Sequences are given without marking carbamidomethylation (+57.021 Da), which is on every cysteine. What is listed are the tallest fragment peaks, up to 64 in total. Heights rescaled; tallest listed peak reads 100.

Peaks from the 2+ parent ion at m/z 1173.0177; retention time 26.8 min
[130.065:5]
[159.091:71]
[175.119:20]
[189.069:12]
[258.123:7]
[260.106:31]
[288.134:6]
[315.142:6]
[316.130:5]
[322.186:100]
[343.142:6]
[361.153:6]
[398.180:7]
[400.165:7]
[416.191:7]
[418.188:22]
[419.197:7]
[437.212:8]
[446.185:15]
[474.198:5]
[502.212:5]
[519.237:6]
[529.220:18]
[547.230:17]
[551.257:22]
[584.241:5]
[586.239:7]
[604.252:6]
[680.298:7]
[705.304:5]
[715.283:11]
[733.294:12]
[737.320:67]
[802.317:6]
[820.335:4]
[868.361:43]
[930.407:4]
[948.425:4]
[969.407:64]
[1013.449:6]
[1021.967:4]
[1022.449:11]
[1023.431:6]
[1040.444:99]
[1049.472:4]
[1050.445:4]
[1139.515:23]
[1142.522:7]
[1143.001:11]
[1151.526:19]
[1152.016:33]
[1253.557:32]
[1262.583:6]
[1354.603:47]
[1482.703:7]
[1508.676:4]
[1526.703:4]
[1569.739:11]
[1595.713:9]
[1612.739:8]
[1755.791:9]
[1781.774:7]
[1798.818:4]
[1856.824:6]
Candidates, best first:
- MGAWTGESK[Carbamyl]TNVATMGENDFR (probable, 90%)
Mods: carbamylation on K9
Calculated mass: 2344.0212 Da
Matched intensity: 80%
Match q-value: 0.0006
Protein match: Isocitrate dehydrogenase [NADP] (idh, Q9KZF3)
Protein positions: 162-182
Species: Streptomyces coelicolor
Neutral mass: 2344.021 Da
Order not fixed by the main ion series: M1-G2
Matched peaks:
[130.065:5] = ?
[159.091:71] = W immonium
[175.119:20] = y1
[189.069:12] = b2
[258.123:7] = internal AW
[260.106:31] = b3
[288.134:6] = internal WT
[315.142:6] = internal GAW
[316.130:5] = ?
[322.186:100] = y2
[343.142:6] = ?
[361.153:6] = internal ATMG
[398.180:7] = ?
[400.165:7] = ?
[416.191:7] = internal GAWT
[418.188:22] = a4
[419.197:7] = ?
[437.212:8] = y3
[446.185:15] = b4
[474.198:5] = internal WTGE
[502.212:5] = ?
[519.237:6] = a5
[529.220:18] = b5-18
[547.230:17] = b5
[551.257:22] = y4
[584.241:5] = ?
[586.239:7] = b6-18
[604.252:6] = b6
[680.298:7] = y5
[705.304:5] = a7
[715.283:11] = b7-18
[733.294:12] = b7
[737.320:67] = y6
[802.317:6] = b8-18
[820.335:4] = b8
[868.361:43] = y7
[930.407:4] = ?
[948.425:4] = ?
[969.407:64] = y8
[1013.449:6] = ?
[1021.967:4] = ?
[1022.449:11] = ?
[1023.431:6] = ?
[1040.444:99] = y9
[1049.472:4] = ?
[1050.445:4] = ?
[1139.515:23] = y10
[1142.522:7] = ?
[1143.001:11] = ?
[1151.526:19] = ?
[1152.016:33] = ?
[1253.557:32] = y11
[1262.583:6] = ?
[1354.603:47] = y12
[1482.703:7] = ?
[1508.676:4] = y13-17
[1526.703:4] = ?
[1569.739:11] = ?
[1595.713:9] = y14-17
[1612.739:8] = y14
[1755.791:9] = ?
[1781.774:7] = y16-17
[1798.818:4] = ?
[1856.824:6] = ?

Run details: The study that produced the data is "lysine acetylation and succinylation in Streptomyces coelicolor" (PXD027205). The sample originates from Streptomyces coelicolor. The sample: strain: M145; material: mycelium cells; medium: TSB with 50 mM glucose; time: log phase, 2 days. Protein digestion was performed with trypsin. Instrument: Q Exactive HF-X; fragmentation: HCD.